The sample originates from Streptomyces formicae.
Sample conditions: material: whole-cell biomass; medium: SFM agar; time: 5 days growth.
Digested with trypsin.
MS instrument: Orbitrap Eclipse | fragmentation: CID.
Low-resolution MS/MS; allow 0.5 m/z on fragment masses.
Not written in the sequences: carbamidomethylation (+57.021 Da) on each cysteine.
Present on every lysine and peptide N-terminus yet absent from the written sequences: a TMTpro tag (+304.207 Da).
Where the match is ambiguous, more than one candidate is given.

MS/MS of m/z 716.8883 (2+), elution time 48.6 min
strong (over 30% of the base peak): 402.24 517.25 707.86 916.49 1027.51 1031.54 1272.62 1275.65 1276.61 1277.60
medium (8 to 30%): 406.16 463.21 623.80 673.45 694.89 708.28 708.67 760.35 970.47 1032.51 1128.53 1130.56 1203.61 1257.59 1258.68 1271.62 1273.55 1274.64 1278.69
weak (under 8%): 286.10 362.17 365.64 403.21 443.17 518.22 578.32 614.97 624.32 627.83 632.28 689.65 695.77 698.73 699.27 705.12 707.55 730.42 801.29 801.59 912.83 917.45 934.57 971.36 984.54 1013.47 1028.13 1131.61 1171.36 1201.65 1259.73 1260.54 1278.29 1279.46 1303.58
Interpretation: TGPLGADDVQR, probability 99%
Mods: only the fixed ones; Molecular formula: C54[13C]7H102N16[15N]2O21; Cleavages seen: 9 of 10; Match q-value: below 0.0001; Source protein: Helicase, SNF2/RAD54 family (KY5_0550, A0A291Q233); Observed mass: 1431.762 Da; Order not shown by the fragments: P3-L4
Fragment assignments:
402.24,y(3)
517.25,y(4)
632.28,y(5)
760.35,y(7)
970.47,y(9)
1027.51,y(10)
406.16,b(1)
463.21,b(2)
673.45,b(4)
730.42,b(5)
801.59,b(6)
916.49,b(7)
1031.54,b(8)
1130.56,b(9)
1258.68,b(10)
286.10,y(2)-NH3
1013.47,b(8)-H2O
707.86,precursor-H2O 2+
403.21,y(3) iso1
518.22,y(4) iso1
917.45,b(7) iso1
971.36,y(9) iso1
1032.51,b(8) iso1
1131.61,b(9) iso1
1259.73,b(10) iso1